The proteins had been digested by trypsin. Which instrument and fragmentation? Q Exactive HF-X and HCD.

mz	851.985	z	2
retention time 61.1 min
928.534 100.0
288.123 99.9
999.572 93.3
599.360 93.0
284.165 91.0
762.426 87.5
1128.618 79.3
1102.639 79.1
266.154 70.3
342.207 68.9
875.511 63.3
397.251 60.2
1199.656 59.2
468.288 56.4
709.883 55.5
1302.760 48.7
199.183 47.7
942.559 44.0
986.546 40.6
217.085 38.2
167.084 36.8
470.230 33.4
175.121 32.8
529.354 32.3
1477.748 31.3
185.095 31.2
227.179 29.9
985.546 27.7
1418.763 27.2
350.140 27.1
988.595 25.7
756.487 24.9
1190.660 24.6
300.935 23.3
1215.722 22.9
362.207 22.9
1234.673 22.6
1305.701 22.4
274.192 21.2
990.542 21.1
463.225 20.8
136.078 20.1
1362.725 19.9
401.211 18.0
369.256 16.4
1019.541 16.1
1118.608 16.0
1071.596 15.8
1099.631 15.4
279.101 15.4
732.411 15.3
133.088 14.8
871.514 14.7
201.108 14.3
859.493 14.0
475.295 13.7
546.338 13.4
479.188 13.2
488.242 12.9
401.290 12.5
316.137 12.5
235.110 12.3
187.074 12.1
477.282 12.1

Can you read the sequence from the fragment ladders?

Precursor m/z 851.985 at 2+ works out to 1701.955 Da neutral mass.

y series, read from the C-terminus, starting from water plus a proton (19.018):
y1 175.121: +156.103 = R
y2 274.192: +99.071 = V
y? 599.360: +325.168 = an unassigned stretch
y? 762.426: +163.066 = Y
y? 875.511: +113.085 = L/I
y? 988.595: +113.084 = L/I
y? 1102.639: +114.044 = N
y? 1215.722: +113.083 = L/I
y? 1302.760: +87.038 = S
Beyond the last y ion, up to the whole peptide (MH+): 400.20 = an unassigned stretch

From a start of one proton (1.007), the b ions read from the N-terminal end:
b2 217.085: +216.078 = maybe D + T, or E + S; order not shown
b3 288.123: +71.038 = A
b4 401.211: +113.088 = L/I
b5 488.242: +87.031 = S

Partial sequence: [216.078 Da]ALSLNLLY[325.168 Da]VR. Any L could be I.

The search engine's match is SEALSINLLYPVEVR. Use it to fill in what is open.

SE accounts for the 216.078 gap (calc. 216.075).
PVE accounts for the 325.168 gap (calc. 325.164).
Calculated mass 1701.930 Da; observed 1701.955 Da.

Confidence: secure, 99%
Fragment annotation: imm Y (136.08); y1 (175.12); b2 (217.09); y2 (274.19); b3 (288.12); b4 (401.21); b5-H2O (470.23); b5 (488.24); y5 (599.36); y6 (762.43); y7 (875.51); y8 (988.60); y9 (1102.64); y10 (1215.72); y11 (1302.76)
Apparently also in the isolation window: LLDYAEAGDNIGALLR [z=2] - b2 (227.18); b3 (342.21); y3 (401.29); y5 (529.35); y7 (756.49); y8 (871.51); y9 (928.53); y10 (999.57); y11 (1128.62); y12 (1199.66); y13 (1362.73); y14 (1477.75)